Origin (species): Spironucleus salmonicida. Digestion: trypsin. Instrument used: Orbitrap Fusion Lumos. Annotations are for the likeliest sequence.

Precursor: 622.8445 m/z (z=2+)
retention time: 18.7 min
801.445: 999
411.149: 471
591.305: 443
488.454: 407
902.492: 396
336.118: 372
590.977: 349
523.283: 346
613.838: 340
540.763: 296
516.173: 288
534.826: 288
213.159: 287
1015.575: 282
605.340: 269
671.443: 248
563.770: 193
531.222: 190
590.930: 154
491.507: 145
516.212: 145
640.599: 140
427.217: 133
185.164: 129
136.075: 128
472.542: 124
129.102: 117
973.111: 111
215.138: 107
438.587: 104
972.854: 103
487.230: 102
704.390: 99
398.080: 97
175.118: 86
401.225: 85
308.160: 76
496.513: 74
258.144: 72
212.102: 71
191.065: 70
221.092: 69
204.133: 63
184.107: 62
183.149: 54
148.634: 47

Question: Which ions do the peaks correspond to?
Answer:
591.305 y5
704.390 y6 +I
801.445 y7 +P
401.225 y7^2+
902.492 y8 +T
1015.575 y9 +I
129.102 y1-H2O
258.144 y2-NH3
212.102 b2-H2O
427.217 b4-NH3
523.283 b5-H2O
613.838 p-H2O^2+

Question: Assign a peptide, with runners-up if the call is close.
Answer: QTITPISTQQK
ID confidence: almost certain
Could also be: -

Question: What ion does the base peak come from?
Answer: The signal at m/z 801.445 corresponds to y7, namely the last 7 residues (PISTQQK), charge 1+.

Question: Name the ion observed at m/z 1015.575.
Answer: That peak, m/z 1015.575, is y9: the last 9 residues (ITPISTQQK), charge 1+.